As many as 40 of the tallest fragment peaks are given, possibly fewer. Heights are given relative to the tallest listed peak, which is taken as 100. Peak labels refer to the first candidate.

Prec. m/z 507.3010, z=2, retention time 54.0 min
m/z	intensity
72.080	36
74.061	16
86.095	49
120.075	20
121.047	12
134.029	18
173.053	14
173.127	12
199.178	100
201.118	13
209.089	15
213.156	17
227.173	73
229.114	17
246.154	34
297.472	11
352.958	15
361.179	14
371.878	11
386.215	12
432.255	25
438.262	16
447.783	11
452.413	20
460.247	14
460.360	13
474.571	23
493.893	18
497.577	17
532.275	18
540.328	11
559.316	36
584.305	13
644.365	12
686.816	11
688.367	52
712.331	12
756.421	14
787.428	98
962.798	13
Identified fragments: 246.154 is y2; 361.179 is y3; 460.247 is y4; 559.316 is y5; 787.428 is y7; 227.173 is b2; 199.178 is a2; 213.156 is internal IV; 72.080 is imm. V; 86.095 is imm. L/I
Peptide: LIVEVVDAR, high
Mods: none
Precursor mass error: -4.2 ppm
Intensity explained: 49%
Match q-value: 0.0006
Neutral mass: 1012.587 Da

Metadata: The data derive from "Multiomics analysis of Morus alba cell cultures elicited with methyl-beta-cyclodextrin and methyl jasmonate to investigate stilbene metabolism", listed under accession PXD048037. Material from Morus alba was analysed. Conditions of this sample: material: suspension culture cells; extract: total protein, phenol extraction, tryptic digest. enzyme=trypsin. The spectra come from 6550 iFunnel Q-TOF LC/MS, and fragmentation was by CID.